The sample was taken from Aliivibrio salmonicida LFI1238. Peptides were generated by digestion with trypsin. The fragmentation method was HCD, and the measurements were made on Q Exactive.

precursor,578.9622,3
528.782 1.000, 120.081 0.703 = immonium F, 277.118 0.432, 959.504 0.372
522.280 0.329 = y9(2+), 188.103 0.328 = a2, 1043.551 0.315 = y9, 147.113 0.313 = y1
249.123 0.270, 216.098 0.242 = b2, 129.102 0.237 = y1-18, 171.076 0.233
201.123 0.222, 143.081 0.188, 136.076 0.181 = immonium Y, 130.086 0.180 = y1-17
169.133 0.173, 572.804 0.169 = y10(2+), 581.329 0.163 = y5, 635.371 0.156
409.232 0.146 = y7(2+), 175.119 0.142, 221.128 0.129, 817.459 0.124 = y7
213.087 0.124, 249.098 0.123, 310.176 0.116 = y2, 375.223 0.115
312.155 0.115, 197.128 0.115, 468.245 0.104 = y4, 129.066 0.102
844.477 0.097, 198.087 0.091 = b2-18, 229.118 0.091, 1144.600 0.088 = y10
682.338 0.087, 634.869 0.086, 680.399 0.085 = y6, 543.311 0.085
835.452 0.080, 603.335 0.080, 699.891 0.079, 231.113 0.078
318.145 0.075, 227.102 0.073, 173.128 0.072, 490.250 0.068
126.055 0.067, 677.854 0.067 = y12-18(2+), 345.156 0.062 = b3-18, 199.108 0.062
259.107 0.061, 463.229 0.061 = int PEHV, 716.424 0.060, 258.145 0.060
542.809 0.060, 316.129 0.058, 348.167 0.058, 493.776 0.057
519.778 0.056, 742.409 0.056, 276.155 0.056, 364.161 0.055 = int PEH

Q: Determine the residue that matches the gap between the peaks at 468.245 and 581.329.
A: Taking the difference yields 113.084, in agreement with leucine or isoleucine (L/I), residue mass 113.084.

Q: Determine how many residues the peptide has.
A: Length: 15 residues.

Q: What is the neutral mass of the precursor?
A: Using (m/z − 1.00728) × 3, the mass is 1733.865 Da.

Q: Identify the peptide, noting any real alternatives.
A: NTFEVTPEHVLSAYK
Match probability: 99%

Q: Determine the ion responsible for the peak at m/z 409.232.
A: Assignment for m/z 409.232: y7(2+), i.e. the last 7 residues (HVLSAYK), charge 2+.

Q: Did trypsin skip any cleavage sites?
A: Missed sites: 0.

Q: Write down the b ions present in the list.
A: b2.

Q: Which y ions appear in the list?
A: y1, y2, y4, y5, y6, y7, y9 and y10.